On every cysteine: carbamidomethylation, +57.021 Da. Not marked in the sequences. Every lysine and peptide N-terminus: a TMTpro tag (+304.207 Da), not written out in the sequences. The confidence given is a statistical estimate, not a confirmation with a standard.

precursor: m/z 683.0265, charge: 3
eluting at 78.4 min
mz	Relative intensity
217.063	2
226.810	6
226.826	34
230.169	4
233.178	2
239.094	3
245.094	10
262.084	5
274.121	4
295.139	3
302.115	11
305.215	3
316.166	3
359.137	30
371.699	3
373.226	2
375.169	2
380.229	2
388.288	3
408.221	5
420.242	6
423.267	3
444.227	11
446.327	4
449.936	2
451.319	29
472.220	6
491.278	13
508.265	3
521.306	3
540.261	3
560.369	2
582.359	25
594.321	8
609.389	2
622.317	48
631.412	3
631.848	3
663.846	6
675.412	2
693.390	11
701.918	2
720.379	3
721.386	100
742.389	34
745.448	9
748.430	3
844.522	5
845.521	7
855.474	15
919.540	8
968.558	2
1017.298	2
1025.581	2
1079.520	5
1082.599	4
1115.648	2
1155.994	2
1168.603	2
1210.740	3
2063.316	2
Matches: {"DAMVPM(+15.99)GGLLCMK": "99%"}
Modified residues: oxidation on M6; Elemental formula: C75[13C]14H153N17[15N]4O24S4; Theoretical neutral mass: 2046.0631 Da; Precursor mass error: -2.7 ppm; Matched intensity: 73%; Bonds covered: 11 of 12; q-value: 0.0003; Observed mass: 2046.058 Da
Peak annotations: internal PM(+15.99) 245.09; internal M(+15.99)GG 262.08; internal LC 274.12; internal PM(+15.99)G 302.12; tag ion 305.22; internal PM(+15.99)GG 359.14; y3 2+ 371.70; internal M(+15.99)GGL 375.17; b1 420.24; internal GLLC 444.23; y1 451.32; internal PM(+15.99)GGL 472.22; b2 491.28; y2 582.36; a3 594.32; b3 622.32; y9-CH4SO 2+ 631.85; y9 2+ 663.85; a4 693.39; b4 721.39; y3 742.39; y4 855.47; y5 968.56; y6 1025.58; b8 1079.52; y7 1082.60

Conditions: The protein sample was treated with trypsin for digestion. Which instrument? Orbitrap Fusion Lumos.